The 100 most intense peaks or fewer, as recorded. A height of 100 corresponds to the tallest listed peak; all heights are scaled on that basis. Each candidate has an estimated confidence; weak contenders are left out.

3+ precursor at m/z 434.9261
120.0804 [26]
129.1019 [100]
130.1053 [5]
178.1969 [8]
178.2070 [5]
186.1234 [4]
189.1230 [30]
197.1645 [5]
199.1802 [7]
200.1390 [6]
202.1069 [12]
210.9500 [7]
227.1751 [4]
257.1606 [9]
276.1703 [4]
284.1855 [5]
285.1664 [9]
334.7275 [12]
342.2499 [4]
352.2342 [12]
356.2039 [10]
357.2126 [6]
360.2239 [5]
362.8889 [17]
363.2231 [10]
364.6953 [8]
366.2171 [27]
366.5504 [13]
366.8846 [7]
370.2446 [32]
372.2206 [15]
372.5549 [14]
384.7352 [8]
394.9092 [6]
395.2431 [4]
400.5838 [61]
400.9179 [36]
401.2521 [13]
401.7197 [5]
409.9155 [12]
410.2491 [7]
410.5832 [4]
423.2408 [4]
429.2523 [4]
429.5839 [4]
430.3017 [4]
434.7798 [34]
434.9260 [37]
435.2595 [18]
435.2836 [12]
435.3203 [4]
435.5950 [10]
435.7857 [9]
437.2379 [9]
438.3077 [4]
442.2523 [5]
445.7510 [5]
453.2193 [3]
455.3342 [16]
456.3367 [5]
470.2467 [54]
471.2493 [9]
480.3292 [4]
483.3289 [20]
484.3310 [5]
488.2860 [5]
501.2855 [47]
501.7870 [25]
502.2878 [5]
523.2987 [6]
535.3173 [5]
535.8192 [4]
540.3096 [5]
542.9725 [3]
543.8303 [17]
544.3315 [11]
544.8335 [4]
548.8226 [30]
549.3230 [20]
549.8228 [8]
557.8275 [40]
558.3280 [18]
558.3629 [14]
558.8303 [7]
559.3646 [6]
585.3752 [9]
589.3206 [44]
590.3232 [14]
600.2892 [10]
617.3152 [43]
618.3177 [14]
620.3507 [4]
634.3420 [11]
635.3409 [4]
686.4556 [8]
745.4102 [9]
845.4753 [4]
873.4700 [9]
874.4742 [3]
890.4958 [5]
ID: RQANFKGAKLLG
P(correct): 0.99
Formula: C58H99N19O15
Calculated monoisotopic mass: 1301.7568 Da
Source protein: Pentapeptide repeat-containing protein (LOC112288217, A0A2K1JU91)
Protein positions: 146-157
Fragment annotation: 120.0804: immonium F; 189.1230: y2; 257.1606: KGA internal; 285.1664: b2; 356.2039: b3; 364.6953: b6-NH3++; 370.2446: GAKL internal; 401.7197: b7++; 429.2523: p-NH3+++; 429.5839: p-NH3+++ iso1; 430.3017: y4; 434.9260: p+++; 435.2595: p+++ iso1; 435.5950: p+++ iso2; 437.2379: b8++; 442.2523: a4; 453.2193: b4-NH3; 470.2467: b4; 471.2493: b4 iso1; 501.2855: b9++; 501.7870: b9++ iso1; 502.2878: b9++ iso2; 548.8226: b10-H2O++; 549.3230: b10-H2O++ iso1; 549.8228: b10-H2O++ iso2; 557.8275: b10++; 558.3280: b10++ iso1; 558.3629: y6; 558.8303: b10++ iso2; 559.3646: y6 iso1; 589.3206: a5; 590.3232: a5 iso1; 600.2892: b5-NH3; 617.3152: b5; 618.3177: b5 iso1; 686.4556: y7; 745.4102: b6; 845.4753: a8; 873.4700: b8; 874.4742: b8 iso1

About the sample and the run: The sample was taken from Physcomitrium patens. The peptides were not produced by a protease digestion step. Fragmentation was carried out by HCD, with Q Exactive HF as the instrument.